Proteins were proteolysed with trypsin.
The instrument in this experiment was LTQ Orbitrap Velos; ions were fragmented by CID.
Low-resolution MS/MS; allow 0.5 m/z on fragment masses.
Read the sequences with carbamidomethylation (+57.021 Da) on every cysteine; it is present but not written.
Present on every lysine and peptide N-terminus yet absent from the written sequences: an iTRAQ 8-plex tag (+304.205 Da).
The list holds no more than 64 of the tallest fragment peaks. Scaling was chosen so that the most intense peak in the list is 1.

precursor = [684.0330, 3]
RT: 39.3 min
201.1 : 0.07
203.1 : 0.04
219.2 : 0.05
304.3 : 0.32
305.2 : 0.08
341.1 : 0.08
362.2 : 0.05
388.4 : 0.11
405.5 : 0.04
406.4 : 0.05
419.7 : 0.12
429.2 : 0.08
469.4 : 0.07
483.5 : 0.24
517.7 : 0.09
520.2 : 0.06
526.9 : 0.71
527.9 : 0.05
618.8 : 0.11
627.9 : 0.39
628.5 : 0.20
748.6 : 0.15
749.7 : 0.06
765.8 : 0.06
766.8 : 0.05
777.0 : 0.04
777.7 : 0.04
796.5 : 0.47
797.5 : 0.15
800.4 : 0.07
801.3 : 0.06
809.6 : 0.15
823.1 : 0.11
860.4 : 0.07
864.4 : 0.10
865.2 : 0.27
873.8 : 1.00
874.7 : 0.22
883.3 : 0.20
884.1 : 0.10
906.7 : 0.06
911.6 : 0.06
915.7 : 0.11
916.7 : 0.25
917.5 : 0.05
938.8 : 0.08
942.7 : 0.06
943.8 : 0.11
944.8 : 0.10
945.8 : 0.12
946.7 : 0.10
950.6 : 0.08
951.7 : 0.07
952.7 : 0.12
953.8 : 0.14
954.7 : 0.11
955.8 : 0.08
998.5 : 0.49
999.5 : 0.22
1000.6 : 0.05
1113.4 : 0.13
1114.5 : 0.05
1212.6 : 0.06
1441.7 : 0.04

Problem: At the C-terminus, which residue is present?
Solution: R, that is, arginine.

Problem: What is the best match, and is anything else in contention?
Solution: TKVDSDLYSEER [0.99]

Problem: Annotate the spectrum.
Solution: y2 (304.3), b1 (406.4), b2²⁺ (419.7), b3²⁺ (469.4), y4 (520.2), b4²⁺ (526.9), b6²⁺ (627.9), y6 (796.5), y6+i (797.5), b9²⁺ (809.6), y11²⁺ (823.1), b10-H2O²⁺ (865.2), b10²⁺ (873.8), y7 (911.6), b11²⁺ (938.8), y8 (998.5), y8+i (999.5), y9 (1113.4), y9+i (1114.5), y10 (1212.6)

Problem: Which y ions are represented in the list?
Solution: y2, y4, y6, y7, y8, y9, y10 and y11.

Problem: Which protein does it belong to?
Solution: Interferon gamma inducible protein, isoform CRA_a (Ifi47, A6HDU9, Rattus norvegicus), residues 200 to 211.

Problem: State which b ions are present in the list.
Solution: b1, b2, b3, b4, b6, b9, b10 and b11.